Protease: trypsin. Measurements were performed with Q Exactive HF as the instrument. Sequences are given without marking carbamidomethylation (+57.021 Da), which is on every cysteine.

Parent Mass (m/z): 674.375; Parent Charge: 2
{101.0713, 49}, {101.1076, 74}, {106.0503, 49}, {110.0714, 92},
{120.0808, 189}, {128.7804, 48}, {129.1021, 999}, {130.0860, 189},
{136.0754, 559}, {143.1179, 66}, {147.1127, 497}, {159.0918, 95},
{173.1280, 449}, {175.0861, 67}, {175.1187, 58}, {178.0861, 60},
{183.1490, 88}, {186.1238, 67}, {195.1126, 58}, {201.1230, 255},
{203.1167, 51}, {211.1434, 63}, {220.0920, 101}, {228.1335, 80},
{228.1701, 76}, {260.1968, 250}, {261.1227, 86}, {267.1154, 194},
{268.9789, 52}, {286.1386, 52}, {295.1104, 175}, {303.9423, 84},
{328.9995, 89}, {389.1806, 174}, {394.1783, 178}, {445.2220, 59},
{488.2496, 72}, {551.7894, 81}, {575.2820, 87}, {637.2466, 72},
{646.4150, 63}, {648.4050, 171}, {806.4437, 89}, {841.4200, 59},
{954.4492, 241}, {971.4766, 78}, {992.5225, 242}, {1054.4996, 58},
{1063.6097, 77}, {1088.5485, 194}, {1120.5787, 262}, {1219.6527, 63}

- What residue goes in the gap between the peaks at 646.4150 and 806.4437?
  The match is cysteine (C) with carbamidomethylation: gap 160.0287, residue mass 160.0306.

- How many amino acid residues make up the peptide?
  Length: 11 residues.

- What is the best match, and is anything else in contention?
  KVQWCSLSVIK - high

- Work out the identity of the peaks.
  Imm-Q 101.0713, a(1) 101.1076, y(1)-H2O 129.1021, y(1)-NH3 130.0860, y(1) 147.1127, Imm-W 159.0918, b(2)-NH3 211.1434, b(2) 228.1701, y(2) 260.1968, y(8)-NH3++ 488.2496, y(9)-H2O++ 551.7894, y(6) 646.4150, y(7) 806.4437, b(8)-H2O 971.4766, y(8) 992.5225, b(9) 1088.5485, y(9) 1120.5787, y(10) 1219.6527